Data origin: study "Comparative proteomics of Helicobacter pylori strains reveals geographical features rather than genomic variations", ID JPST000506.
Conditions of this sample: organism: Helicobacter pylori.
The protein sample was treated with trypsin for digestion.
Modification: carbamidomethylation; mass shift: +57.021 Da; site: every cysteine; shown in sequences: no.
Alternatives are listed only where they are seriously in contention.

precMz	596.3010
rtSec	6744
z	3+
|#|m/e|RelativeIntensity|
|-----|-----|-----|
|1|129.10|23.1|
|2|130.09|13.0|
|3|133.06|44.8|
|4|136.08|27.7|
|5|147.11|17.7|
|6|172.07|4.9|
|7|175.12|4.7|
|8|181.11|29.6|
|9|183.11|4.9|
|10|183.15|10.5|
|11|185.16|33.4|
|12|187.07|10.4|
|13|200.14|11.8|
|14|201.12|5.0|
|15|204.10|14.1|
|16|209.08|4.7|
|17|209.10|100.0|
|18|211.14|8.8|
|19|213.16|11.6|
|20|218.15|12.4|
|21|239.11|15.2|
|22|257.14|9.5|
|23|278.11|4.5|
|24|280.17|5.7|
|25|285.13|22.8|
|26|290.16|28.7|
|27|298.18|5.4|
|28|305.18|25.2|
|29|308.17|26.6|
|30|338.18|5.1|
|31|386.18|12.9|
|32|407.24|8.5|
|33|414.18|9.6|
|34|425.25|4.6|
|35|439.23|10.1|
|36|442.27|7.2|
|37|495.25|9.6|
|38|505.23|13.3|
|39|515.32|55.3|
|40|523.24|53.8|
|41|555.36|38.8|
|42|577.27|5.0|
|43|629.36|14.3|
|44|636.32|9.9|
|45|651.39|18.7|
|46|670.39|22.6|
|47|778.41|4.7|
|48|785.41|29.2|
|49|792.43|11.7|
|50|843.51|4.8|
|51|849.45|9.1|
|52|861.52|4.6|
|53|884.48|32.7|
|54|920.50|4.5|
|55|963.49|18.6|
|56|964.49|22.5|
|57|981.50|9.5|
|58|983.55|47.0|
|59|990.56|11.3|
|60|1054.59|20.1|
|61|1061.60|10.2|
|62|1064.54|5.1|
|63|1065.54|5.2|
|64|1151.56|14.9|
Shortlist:
- HFTHLSTGNYNPLSAK (99%)
Mods: none
Calculated monoisotopic mass: 1785.8798 Da
Mass error: +0.7 ppm
Matched intensity: 40%
Bond coverage: 12 of 15
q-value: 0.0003
Source protein: Polyphosphate kinase (ppk, O25654)
Order not fixed by the main ion series: H1-F2, G8-N9, P12-L13
Fragment annotation:
- 515.32: y5
- 523.24: b4
- 136.08: Imm-Y
- 305.18: y3
- 129.10: y1-H2O
- 285.13: b2
- 964.49: y9 isotope
- 963.49: y9
- 147.11: y1
- 1151.56: y11
- 629.36: y6
- 505.23: b4-H2O
- 130.09: y1-NH3
- 386.18: b3
- 218.15: y2
- 200.14: y2-H2O
- 792.43: y7
- 439.23: internal THLS
- 636.32: b5
- 495.25: a4
- 257.14: a2
- 280.17: internal PLS-H2O
- 298.18: internal PLS
- 1065.54: y10 isotope
- 338.18: internal HLS
- 1064.54: y10
- 201.12: y2-NH3